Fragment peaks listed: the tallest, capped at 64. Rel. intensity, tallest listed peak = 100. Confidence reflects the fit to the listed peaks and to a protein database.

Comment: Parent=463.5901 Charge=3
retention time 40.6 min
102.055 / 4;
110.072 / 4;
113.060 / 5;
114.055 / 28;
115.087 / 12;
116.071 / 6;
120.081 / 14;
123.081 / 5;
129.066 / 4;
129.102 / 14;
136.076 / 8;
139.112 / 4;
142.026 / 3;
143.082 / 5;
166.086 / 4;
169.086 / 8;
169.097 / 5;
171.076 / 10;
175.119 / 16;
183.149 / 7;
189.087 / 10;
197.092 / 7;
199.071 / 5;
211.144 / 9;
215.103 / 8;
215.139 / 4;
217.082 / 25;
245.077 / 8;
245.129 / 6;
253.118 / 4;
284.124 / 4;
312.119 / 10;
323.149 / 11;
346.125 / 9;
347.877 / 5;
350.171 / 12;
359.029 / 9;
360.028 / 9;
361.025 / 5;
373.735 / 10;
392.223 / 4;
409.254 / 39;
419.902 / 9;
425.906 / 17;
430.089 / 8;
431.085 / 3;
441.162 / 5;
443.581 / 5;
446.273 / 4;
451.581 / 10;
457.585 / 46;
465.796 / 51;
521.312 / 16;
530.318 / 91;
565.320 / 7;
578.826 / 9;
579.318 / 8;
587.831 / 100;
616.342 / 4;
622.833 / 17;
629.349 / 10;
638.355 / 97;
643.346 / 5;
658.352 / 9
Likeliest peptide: [Acetyl]-ATDELASKLSRR
Certainty: high, 99%
Mods: acetylation on the N-terminus
Calculated mass: 1387.7419 Da
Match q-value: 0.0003
Organism: Mus musculus
Neutral mass: 1387.748 Da
Order taken from the database: S7-R11
Ion assignments: y10(2+) (587.831) | y11(2+) (638.355) | y9(2+) (530.318) | y8(2+) (465.796) | precursor-H2O(3+) (457.585) | y7(2+) (409.254) | b1 (114.055) | int. TD (217.082) | y11(3+) (425.906) | y1 (175.119) | y9-H2O(2+) (521.312) | y6(2+) (373.735) | y11-H2O(2+) (629.349) | int. TD-CO (189.087) | b3-H2O (312.119) | y10-H2O(2+) (578.826) | int. TDE (346.125) | b2 (215.103) | int. DE (245.077) | y10-NH3(2+) (579.318) | b2-H2O (197.092) | int. TD-H2O (199.071) | b4-H2O (441.162) | imm E (102.055) | y10(3+) (392.223)

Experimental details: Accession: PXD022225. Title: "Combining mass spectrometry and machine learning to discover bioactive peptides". The origin of the sample is Mus musculus. The sample: material: brain; strain: C57BL/KS; genotype: Lepr db/+; health: lean control; time: age 15 weeks. Enzyme: none (no digestion step). Peptides were fragmented with HCD.